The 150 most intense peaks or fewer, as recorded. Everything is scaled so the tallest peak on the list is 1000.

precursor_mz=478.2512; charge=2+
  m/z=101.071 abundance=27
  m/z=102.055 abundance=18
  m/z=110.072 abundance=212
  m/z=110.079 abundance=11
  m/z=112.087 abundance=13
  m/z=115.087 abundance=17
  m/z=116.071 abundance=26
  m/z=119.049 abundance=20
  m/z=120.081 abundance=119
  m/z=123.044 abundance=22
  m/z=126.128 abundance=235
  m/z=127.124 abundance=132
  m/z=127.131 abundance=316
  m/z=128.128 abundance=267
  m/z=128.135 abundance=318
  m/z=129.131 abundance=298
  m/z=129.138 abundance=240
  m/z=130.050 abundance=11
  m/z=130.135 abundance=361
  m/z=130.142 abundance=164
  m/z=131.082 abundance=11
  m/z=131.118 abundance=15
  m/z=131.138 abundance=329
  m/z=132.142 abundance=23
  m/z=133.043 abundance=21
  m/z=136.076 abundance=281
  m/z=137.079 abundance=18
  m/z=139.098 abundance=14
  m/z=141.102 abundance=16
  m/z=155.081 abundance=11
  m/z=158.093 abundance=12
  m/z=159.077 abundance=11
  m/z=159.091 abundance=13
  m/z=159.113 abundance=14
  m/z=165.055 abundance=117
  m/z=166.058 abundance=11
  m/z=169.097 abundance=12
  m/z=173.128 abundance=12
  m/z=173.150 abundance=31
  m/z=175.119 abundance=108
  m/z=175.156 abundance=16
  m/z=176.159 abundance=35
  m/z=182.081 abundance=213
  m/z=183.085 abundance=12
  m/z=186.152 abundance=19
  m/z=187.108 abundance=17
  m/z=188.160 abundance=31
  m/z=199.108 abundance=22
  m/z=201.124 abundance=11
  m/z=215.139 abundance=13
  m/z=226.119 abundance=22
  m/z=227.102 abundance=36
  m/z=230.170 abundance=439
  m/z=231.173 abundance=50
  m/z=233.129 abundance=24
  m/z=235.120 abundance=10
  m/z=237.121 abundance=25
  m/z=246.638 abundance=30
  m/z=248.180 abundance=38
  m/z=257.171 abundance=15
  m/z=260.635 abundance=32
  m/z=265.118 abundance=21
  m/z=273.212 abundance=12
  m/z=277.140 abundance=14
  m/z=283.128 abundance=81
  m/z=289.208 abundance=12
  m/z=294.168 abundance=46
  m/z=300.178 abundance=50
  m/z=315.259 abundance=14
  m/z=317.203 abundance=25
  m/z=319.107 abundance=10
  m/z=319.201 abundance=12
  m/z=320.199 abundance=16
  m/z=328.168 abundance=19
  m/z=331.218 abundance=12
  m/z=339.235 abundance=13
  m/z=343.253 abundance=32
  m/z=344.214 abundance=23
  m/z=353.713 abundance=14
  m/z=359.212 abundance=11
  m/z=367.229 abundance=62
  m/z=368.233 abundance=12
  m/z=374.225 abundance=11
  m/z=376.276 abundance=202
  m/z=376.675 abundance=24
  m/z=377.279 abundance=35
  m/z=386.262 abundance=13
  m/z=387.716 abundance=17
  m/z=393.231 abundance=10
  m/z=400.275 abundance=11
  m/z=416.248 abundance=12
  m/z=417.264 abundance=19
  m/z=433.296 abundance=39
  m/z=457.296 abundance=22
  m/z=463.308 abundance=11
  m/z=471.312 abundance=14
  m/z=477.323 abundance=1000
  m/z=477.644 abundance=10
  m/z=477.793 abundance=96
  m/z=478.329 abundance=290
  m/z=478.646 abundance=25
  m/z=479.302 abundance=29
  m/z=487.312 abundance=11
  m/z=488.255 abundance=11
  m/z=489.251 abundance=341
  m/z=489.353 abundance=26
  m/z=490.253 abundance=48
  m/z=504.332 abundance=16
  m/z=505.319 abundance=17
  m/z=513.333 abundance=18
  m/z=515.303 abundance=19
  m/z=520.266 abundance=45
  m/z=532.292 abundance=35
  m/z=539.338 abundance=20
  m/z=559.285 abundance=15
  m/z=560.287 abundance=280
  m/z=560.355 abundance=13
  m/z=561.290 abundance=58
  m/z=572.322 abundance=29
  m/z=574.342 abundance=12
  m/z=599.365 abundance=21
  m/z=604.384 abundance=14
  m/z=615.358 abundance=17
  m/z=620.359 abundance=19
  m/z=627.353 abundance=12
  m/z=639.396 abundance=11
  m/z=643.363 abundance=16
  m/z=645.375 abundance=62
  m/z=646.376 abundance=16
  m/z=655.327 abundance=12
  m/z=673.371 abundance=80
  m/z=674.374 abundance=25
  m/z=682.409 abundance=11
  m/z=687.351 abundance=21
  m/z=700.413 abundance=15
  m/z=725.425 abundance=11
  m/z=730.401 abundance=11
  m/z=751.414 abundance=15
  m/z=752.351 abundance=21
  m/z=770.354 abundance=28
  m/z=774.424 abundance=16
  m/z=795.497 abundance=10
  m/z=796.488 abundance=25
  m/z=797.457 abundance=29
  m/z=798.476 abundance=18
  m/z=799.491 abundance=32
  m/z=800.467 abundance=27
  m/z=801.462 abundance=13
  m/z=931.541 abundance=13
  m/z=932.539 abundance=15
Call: [TMT6plex]-SGDAITY
Certainty: 95%
Modified residues: a TMT 6/10/11-plex tag on the N-terminus | Elemental formula: C39[13C]4H67N8[15N]O15 | Calculated monoisotopic mass: 954.4861 Da | Precursor error: +1.8 ppm | Explained intensity: 53% | Peptide ends: one end was not made by the enzyme
Fragment matches:
  182.081 y1
  283.128 y2
  317.203 b1
  374.225 b2
  489.251 b3
  560.287 b4
  673.371 b5
  774.424 b6
  265.118 y2-H2O
  289.208 a1
  532.292 a4
  645.375 a5
  136.076 immonium Y
  230.170 cleaved tag
  126.128 reporter ion
  127.124 reporter ion
  127.131 reporter ion
  128.128 reporter ion
  128.135 reporter ion
  129.131 reporter ion
  129.138 reporter ion
  130.135 reporter ion
  130.142 reporter ion
  131.138 reporter ion
  132.142 reporter ion isotope
  137.079 immonium Y isotope
  183.085 y1 isotope
  231.173 cleaved tag isotope
  490.253 b3 isotope
  561.290 b4 isotope
  646.376 a5 isotope
  674.374 b5 isotope

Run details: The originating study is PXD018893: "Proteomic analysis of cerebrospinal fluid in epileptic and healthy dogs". The origin of the sample is Canis lupus familiaris. Proteolysis was carried out with trypsin. Instrument: Q Exactive Plus.